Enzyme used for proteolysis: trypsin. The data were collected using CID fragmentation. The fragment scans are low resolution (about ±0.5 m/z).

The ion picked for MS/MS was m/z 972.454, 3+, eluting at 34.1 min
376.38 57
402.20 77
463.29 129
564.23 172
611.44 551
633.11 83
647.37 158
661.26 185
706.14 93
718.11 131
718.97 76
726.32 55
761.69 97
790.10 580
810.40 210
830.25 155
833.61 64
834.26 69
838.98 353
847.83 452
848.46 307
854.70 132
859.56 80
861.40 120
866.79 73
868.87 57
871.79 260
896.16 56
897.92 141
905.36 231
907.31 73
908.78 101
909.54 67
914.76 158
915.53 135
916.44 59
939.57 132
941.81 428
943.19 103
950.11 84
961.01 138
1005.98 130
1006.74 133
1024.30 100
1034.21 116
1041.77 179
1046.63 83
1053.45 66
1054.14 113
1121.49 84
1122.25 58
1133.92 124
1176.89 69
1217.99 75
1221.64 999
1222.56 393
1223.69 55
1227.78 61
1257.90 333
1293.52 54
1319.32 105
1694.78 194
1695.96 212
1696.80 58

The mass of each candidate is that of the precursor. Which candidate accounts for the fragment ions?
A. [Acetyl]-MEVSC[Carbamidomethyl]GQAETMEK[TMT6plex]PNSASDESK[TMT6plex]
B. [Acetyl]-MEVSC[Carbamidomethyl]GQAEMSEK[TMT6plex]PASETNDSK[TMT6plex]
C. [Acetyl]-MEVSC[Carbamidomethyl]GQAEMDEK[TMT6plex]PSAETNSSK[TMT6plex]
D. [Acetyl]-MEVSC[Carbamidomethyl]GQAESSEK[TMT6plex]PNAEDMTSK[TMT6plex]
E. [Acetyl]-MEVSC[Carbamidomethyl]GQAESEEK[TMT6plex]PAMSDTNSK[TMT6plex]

(D)

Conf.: almost certain, 99%
Explained peaks: 376.38 y1 | 402.20 b3 | 463.29 y2 | 564.23 y3 or y11-H2O(3+) | 611.44 y9(2+) | 706.14 b6 | 790.10 y10(2+) | 810.40 y5 | 834.26 b7 | 838.98 y19(3+) or b13-H2O(2+) | 847.83 b13(2+) | 854.70 y11(2+) | 871.79 y20(3+) | 897.92 y12(2+) | 905.36 b8 | 914.76 y21(3+) | 939.57 y6 | 941.81 y13(2+) | 1005.98 y14(2+) | 1041.77 y15(2+) | 1053.45 b17(2+) | 1121.49 b10 | 1133.92 y17(2+) | 1217.99 b20-H2O(2+) | 1221.64 y9 | 1222.56 y9 13C | 1257.90 y19(2+) | 1694.78 b13 | 1695.96 b13 13C